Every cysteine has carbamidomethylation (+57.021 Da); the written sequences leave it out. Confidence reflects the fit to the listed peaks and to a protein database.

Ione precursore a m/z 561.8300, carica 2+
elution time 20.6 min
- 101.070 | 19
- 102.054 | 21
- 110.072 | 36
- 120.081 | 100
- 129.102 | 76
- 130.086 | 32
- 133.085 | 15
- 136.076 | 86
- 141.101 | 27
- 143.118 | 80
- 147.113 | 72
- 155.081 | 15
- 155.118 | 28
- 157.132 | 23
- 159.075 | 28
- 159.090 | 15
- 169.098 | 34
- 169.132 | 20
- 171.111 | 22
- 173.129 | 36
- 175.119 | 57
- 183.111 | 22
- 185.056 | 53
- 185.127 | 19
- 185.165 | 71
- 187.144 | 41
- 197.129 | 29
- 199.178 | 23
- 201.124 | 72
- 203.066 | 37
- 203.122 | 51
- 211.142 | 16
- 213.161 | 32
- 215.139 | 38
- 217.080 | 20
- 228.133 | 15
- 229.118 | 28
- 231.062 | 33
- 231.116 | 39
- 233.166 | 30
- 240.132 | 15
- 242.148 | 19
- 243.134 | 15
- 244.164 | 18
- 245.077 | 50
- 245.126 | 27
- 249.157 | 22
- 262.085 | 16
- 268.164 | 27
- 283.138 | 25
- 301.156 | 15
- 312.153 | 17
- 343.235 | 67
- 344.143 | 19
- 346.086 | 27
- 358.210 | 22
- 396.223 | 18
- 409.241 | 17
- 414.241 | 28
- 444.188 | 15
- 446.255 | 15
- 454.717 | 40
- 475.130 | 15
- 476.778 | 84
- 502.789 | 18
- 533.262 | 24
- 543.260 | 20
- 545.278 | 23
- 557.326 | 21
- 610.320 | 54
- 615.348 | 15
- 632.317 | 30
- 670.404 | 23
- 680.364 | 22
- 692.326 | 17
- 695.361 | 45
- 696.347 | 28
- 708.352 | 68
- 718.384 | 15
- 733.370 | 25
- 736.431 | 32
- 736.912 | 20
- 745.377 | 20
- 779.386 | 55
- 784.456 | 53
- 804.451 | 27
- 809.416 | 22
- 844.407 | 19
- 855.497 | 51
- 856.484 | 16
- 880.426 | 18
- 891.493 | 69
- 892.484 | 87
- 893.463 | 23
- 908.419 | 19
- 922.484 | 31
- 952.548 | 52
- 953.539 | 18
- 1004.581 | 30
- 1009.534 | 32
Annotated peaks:
y1-H2O	129.10
y1-NH3	130.09
a2	143.12
y1	147.11
b2	171.11
b3	268.16
y3	343.24
y9^2+	476.78
y5	557.33
y6	670.40
y7	784.46
y8	855.50
y9	952.55
Ranking:
1. GLPANLVDPVK, 0.99
Mods: none
Explained intensity: 20%
Organism: Vibrio cholerae
Precursor neutral mass: 1121.645 Da

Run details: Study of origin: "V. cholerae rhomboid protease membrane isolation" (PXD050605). The material is from Vibrio cholerae O1 biovar El Tor str. N16961. Cells lysed by French Press, membranes pelleted by ultracentrifugation, SDS-PAGE gel cut into 10 bands, in-gel trypsin digestion, nanoLC-MS/MS on Orbitrap Fusion Lumos, data-dependent acquisition. Sample conditions: strain: N16961; material: membrane fraction; fraction: gel band 10. Digested with trypsin. Spectra from Orbitrap Fusion Lumos.